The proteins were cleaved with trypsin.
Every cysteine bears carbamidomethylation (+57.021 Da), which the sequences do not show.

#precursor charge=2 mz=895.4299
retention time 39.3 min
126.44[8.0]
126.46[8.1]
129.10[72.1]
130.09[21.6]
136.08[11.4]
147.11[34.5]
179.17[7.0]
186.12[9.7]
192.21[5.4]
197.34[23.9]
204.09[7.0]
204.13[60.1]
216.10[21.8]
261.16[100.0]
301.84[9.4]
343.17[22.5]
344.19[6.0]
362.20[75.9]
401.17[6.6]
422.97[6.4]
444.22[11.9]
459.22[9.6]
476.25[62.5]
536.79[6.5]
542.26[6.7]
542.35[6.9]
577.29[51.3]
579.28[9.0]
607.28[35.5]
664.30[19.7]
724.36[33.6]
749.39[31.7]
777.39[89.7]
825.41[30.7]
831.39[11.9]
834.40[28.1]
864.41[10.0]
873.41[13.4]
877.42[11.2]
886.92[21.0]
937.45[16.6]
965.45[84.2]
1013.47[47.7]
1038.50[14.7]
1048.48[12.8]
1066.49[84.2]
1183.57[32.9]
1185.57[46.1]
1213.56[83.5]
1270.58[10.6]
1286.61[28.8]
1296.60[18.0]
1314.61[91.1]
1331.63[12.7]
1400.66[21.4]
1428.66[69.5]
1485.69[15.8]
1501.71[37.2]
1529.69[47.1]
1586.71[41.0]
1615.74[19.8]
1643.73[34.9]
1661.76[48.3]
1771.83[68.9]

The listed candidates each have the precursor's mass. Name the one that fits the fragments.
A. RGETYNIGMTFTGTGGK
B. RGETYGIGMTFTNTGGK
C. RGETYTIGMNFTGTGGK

Selected: B, RGETYGIGMTFTNTGGK. Ion types: b and y; matched: 14 for A, 24 for B and 13 for C.

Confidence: confident, 99%
Labelled peaks:
129.10 → y1-H2O
130.09 → y1-NH3
136.08 → immonium Y
147.11 → y1
186.12 → y2-H2O
204.13 → y2
216.10 → TN internal
261.16 → y3
343.17 → b3
344.19 → y4-H2O
362.20 → y4
444.22 → b4
459.22 → y5-NH3
476.25 → y5
577.29 → y6
579.28 → a5
607.28 → b5
664.30 → b6
724.36 → y7
749.39 → a7
777.39 → b7
825.41 → y8
834.40 → b8
886.92 → prec-NH3++
937.45 → a9
965.45 → b9
1013.47 → y10
1038.50 → a10
1048.48 → b10-H2O
1066.49 → b10
1183.57 → y12
1185.57 → a11
1213.56 → b11
1286.61 → a12
1296.60 → b12-H2O
1314.61 → b12
1400.66 → a13
1428.66 → b13
1501.71 → a14
1529.69 → b14
1586.71 → b15
1615.74 → y16-H2O
1643.73 → b16